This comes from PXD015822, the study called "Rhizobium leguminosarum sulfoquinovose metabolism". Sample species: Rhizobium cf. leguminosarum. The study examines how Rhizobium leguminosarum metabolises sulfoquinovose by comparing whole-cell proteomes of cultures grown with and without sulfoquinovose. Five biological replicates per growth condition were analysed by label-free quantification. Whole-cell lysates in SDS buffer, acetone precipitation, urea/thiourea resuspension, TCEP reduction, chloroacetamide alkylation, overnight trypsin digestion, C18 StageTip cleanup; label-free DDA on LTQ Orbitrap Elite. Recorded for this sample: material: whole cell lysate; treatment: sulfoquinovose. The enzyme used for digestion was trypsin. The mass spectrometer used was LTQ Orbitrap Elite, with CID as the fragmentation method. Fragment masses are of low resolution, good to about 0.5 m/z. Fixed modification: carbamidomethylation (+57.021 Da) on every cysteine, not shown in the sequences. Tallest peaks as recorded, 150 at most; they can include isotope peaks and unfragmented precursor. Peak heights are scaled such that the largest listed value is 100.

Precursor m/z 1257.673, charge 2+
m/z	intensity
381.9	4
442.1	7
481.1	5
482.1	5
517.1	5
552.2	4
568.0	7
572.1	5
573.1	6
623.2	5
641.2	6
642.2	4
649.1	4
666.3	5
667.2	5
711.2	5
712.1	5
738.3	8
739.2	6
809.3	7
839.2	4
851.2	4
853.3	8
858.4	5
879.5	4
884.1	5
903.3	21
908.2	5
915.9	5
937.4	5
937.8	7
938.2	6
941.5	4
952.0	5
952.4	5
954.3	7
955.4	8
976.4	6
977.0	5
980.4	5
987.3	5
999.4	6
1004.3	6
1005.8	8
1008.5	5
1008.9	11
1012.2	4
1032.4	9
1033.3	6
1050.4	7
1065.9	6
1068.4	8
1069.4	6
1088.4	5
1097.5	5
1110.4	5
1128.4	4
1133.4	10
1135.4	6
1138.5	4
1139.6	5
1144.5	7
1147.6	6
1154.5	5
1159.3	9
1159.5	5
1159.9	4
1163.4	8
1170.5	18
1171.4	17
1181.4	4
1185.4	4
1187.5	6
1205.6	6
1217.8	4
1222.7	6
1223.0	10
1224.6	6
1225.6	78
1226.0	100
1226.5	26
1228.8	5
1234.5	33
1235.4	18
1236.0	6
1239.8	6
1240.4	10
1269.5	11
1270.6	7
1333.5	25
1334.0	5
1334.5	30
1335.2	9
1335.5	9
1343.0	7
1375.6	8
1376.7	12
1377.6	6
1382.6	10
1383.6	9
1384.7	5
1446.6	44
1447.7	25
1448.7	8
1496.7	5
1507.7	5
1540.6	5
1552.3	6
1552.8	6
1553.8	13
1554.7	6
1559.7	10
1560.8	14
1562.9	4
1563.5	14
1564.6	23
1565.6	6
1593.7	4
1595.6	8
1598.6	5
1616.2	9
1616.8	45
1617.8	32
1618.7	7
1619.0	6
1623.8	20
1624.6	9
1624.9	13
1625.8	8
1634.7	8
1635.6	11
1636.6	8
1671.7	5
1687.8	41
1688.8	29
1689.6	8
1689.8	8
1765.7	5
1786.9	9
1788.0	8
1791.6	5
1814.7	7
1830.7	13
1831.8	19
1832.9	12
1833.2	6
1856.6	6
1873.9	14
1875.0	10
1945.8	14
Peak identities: y5 572.1, y8 903.3, y9 1032.4, y10 1133.4, y11 1234.5, y12 1333.5, y13 1446.6, y14 1559.7, y15 1616.8, y16 1687.8, y17 1786.9, y18 1873.9, y20++ 1008.9, b7 641.2, b11 955.4, b12 1068.4, b13 1181.4, b5-H2O 481.1, b6-H2O 552.2, b7-H2O 623.2, b8-NH3 711.2, b9-H2O 809.3, b11-NH3 938.2, b12-H2O 1050.4, b13-H2O 1163.4, b17-H2O 1593.7, y9 iso1 1033.3, b12 iso1 1069.4, y11 iso1 1235.4, y13 iso1 1447.7, y15 iso1 1617.8, y16 iso1 1688.8, y17 iso1 1788.0, y18 iso1 1875.0
ID: AALQDAASVAGLLVTTEAM(+15.99)IAEKPK, 0.99
Chemical formula: C109H188N28O37S
Monoisotopic mass: 2513.3411 Da
Explained intensity: 32%
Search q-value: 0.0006
Protein: Chaperonin GroEL (groL, A0A7Y2W4X6)
Residues: 503-527
Precursor neutral mass: 2513.331 Da
Residues the ladder does not order: A1-D5, A18-I20, A21-K25